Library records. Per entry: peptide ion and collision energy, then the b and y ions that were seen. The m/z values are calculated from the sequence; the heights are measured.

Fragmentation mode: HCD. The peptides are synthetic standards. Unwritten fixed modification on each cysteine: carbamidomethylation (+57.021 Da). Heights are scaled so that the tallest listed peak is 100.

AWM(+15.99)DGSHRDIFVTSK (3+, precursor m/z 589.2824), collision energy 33
147.113 46 y1
234.145 49 y2
258.124 59 b2
291.168 2 y5(2+)
335.193 50 y3
434.261 12 y4
536.717 8 b9(2+)
551.804 3 y9(2+)
581.329 12 y5
593.259 8 b10(2+)
595.320 3 y10(2+)
623.831 61 y11(2+)
666.793 9 b11(2+)
681.344 51 y12(2+)
694.413 4 y6
754.862 100 y13(2+)
847.901 3 y14(2+)

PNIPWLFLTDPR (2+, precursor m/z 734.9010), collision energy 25
212.103 48 b2
272.172 83 y2
325.187 50 b3
387.199 1 y3
422.240 2 b4
488.246 3 y4
572.811 7 y9(2+)
601.330 5 y5
608.319 3 b5
629.353 5 y10(2+)
721.403 7 b6
748.399 10 y6
861.483 5 y7
868.472 4 b7
981.556 4 b8
1047.562 5 y8
1082.603 2 b9
1144.615 100 y9
1197.630 36 b10
1257.699 6 y10
1371.742 1 y11

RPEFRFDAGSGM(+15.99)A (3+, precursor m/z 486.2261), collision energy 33
237.090 2 y2
254.161 2 b2
343.690 2 b5(2+)
383.204 4 b3
474.738 16 b7(2+)
510.257 5 b8(2+)
538.767 7 b9(2+)
582.283 10 b10(2+)
610.794 100 b11(2+)
684.312 11 b12(2+)

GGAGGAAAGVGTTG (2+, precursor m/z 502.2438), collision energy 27
115.050 4 b2
177.087 100 y2
186.087 24 b3
243.109 18 b4
278.135 7 y3
300.130 14 b5
335.156 11 y4
371.167 31 b6
434.225 5 y5
442.204 24 b7
491.246 19 y6
513.242 18 b8
562.283 15 y7
570.263 13 b9
633.320 9 y8
669.331 25 b10
704.357 1 y9
726.353 13 b11
761.379 1 y10
818.400 3 y11
827.401 15 b12

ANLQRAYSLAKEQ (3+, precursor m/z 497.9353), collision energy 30
147.076 14 y1
186.087 71 b2
276.119 16 y2
292.169 14 b5(2+)
294.671 7 y5(2+)
299.171 13 b3
338.187 4 y6(2+)
404.214 44 y3
427.230 13 b4
475.251 86 y4
533.288 27 y9(2+)
583.331 12 b5
588.335 36 y5
597.317 70 y10(2+)
653.859 100 y11(2+)
654.368 84 b6
673.365 4 b12(2+)
675.367 48 y6
710.881 27 y12(2+)
817.432 9 b7
838.430 7 y7
1017.548 5 b9

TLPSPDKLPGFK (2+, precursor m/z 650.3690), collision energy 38
147.113 22 y1
215.139 12 b2
294.181 11 y2
312.192 2 b3
351.203 7 y3
399.224 2 b4
402.734 2 y7(2+)
448.255 100 y4
451.261 33 y8(2+)
494.777 14 y9(2+)
561.340 17 y5
689.434 14 y6
804.461 12 y7
901.514 23 y8
988.546 7 y9
1085.599 7 y10

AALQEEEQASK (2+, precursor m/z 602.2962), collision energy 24
143.081 17 b2
147.113 7 y1
234.145 16 y2
256.166 32 b3
305.182 14 y3
384.224 17 b4
433.241 10 y4
474.717 33 y8(2+)
513.267 11 b5
531.259 100 y9(2+)
562.283 15 y5
566.778 11 y10(2+)
642.309 4 b6
691.326 35 y6
771.352 3 b7
820.368 91 y7
899.411 4 b8
948.427 60 y8
970.448 6 b9
1057.480 3 b10
1061.511 16 y9
1132.548 1 y10

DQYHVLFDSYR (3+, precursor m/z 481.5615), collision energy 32
175.119 21 y1
213.111 2 y3(2+)
244.093 16 b2
270.624 1 y4(2+)
272.611 2 b4(2+)
322.145 4 b5(2+)
338.182 15 y2
344.158 4 y5(2+)
407.156 1 b3
425.214 84 y3
518.764 16 y8(2+)
540.241 100 y4
544.215 37 b4
600.296 7 y9(2+)
643.283 33 b5
687.310 80 y5
756.367 14 b6
800.394 42 y6
899.462 38 y7
903.436 1 b7
1036.521 2 y8

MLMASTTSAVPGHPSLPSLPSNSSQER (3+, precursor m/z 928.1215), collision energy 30
175.119 6 y1
245.132 60 b2
376.172 28 b3
447.209 8 b4
452.710 3 y8(2+)
519.252 2 y4
534.241 2 b5
601.294 2 y11(2+)
749.878 6 y14(2+)
807.359 2 y7
818.408 10 y15(2+)
895.445 100 y17(2+)
904.412 45 y8
944.979 14 y18(2+)
980.498 11 y19(2+)
1024.014 15 y20(2+)
1074.538 17 y21(2+)
1125.062 13 y22(2+)
1168.578 21 y23(2+)
1201.581 60 y11
1204.096 12 y24(2+)
1269.616 10 y25(2+)
1314.665 3 y12
1401.697 3 y13
1498.750 49 y14
1789.883 9 y17